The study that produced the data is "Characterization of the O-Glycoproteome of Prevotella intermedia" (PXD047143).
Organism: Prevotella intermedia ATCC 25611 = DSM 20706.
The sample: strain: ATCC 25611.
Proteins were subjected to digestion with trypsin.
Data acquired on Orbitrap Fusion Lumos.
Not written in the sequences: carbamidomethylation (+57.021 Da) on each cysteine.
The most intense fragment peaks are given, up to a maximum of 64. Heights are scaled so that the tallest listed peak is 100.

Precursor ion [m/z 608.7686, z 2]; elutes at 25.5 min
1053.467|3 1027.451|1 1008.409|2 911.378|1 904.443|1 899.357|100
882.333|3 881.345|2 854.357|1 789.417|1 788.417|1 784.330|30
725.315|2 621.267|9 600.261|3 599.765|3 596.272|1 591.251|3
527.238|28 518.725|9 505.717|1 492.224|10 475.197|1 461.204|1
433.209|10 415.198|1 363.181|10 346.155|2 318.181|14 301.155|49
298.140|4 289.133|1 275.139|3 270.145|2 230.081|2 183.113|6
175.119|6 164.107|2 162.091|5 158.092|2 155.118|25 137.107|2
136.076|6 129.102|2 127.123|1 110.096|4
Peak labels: 175.12 y1 +R, 363.18 y3 +GM, 492.22 y4 +E, 621.27 y5 +E, 784.33 y6 +Y, 899.36 y7 +D, 1027.45 y8 +K, 318.18 b2 +(+26.02)-YK, 433.21 b3 +D, 596.27 b4 +Y, 725.32 b5 +E, 854.36 b6 +E, 911.38 b7 +G, 158.09 y1-NH3, 289.13 y2-NH3, 346.16 y3-NH3, 475.20 y4-NH3, 881.35 y7-H2O, 882.33 y7-NH3, 505.72 y8-NH3++, 301.16 b2-NH3, 415.20 b3-H2O, 162.09 a1, 599.77 parent-H2O++, 600.26 parent-NH3++, 136.08 imm Y
First choice: (+26.02)-YKDYEEGMR (fair)
Neutral mass: 1215.523 Da